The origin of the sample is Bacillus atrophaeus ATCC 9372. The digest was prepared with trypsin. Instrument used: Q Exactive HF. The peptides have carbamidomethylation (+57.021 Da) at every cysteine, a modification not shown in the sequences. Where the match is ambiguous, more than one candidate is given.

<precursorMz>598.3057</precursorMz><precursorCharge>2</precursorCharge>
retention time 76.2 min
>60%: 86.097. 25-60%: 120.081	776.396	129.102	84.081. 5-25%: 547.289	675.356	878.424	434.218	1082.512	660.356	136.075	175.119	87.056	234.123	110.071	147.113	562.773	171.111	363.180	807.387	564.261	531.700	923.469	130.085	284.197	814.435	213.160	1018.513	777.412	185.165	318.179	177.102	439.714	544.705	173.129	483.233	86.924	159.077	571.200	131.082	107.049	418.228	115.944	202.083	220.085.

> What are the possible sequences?
IGFAM[Oxidation]IEAAEK (confidence 0.99)

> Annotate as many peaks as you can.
{"immonium K-NH3": 84.08, "immonium L/I": 86.10, "immonium F": 120.08, "y1-H2O": 129.10, "y1-NH3": 130.09, "y1": 147.11, "b2": 171.11, "b3": 318.18, "y4": 418.23, "y8^2+": 439.71, "y6": 660.36, "y7": 807.39, "y8": 878.42, "y10-CH4SO": 1018.51, "y10": 1082.51}